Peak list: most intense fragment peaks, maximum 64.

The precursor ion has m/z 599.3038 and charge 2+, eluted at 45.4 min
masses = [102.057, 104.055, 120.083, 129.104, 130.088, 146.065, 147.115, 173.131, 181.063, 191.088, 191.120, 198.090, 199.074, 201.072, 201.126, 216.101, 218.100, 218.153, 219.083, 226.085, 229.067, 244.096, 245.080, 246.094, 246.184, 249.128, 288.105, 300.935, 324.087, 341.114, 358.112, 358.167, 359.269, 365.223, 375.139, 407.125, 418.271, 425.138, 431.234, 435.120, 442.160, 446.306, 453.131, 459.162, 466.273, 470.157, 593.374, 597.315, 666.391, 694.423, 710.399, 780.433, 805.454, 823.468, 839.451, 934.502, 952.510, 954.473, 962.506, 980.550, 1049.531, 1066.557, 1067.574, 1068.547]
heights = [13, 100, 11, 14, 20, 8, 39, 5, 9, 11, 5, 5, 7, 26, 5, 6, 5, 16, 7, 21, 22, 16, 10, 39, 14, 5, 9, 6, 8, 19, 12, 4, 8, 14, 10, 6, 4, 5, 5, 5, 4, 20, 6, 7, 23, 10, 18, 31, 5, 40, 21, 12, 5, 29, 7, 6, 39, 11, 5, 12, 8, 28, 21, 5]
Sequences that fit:
1) MNEETFSLVK	99%
Modifications: none
Formula: C52H84N12O18S
Theoretical neutral mass: 1196.5747 Da
Error: +15.3 ppm
Stretches of unproven order: none
Peak identities: y1 at 147.12 | y2 at 246.18 | y3 at 359.27 | y4 at 446.31 | y5 at 593.37 | y6 at 694.42 | y7 at 823.47 | y8 at 952.51 | y9 at 1066.56 | b2 at 246.09 | b3 at 375.14 | y1-H2O at 129.10 | y1-NH3 at 130.09 | y7-H2O at 805.45 | y8-H2O at 934.50 | y9-NH3 at 1049.53 | b2-NH3 at 229.07 | b3-NH3 at 358.11 | a2 at 218.10 | SL-CO internal at 173.13 | SL internal at 201.13 | NE-CO internal at 216.10 | NE-H2O internal at 226.09 | NE internal at 244.10 | TF internal at 249.13 | immonium E at 102.06 | immonium M at 104.06 | immonium F at 120.08
Probably co-isolated: MSSLNTFSAIK, charge 2, m/z 599.82; its peaks: b2 at 219.08 | y4 at 418.27 | y6 at 666.39 | y7 at 780.43 | y9 at 980.55

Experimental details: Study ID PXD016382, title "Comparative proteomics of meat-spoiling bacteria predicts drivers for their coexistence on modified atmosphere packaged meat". Experimental condition: material: bacterial cells; medium: meat simulation medium; time: exponential growth phase. Protein cleavage by trypsin. Mass spectrometer Q Exactive HF-X, fragmentation HCD.